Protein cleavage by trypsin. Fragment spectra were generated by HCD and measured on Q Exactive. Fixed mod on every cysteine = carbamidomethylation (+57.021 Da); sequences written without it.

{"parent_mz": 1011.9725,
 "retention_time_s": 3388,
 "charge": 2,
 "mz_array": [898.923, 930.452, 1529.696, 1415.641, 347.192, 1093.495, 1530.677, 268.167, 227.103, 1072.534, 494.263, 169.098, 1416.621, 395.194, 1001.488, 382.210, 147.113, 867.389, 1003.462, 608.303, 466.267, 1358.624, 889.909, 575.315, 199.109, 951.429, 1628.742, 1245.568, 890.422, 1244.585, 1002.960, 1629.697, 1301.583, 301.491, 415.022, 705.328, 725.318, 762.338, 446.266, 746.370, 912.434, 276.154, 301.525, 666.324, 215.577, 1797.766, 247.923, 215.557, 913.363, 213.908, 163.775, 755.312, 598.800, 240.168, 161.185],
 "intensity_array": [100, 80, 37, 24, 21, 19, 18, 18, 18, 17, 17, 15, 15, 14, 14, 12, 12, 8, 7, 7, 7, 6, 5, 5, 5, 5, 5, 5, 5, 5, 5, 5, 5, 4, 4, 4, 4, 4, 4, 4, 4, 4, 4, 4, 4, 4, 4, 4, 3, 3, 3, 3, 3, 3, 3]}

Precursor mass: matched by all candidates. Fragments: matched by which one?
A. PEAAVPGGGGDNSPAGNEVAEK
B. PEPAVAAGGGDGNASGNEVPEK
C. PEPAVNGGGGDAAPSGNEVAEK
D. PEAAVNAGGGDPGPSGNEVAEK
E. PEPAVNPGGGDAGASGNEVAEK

Answer: C, PEPAVNGGGGDAAPSGNEVAEK.

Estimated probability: 0.99
Explained peaks:
898.923  y20 2+
930.452  y9
1529.696  y17
1415.641  y16
347.192  y3
1093.495  b13
268.167  int(PAV)
227.103  b2
1072.534  y11
494.263  b5
169.098  int(PA)
395.194  b4
1001.488  y10
382.210  int(PAVN)
147.113  y1
1003.462  prec-NH3 2+
608.303  b6
466.267  a5
1358.624  y15
889.909  y20-H2O 2+
575.315  y5
199.109  a2
951.429  b11
1628.742  y18
890.422  y20-NH3 2+
1244.585  y13
1002.960  prec-H2O 2+
1301.583  y14
705.328  b8-NH3
762.338  b9-NH3
446.266  y4
746.370  y7
912.434  y9-H2O
276.154  y2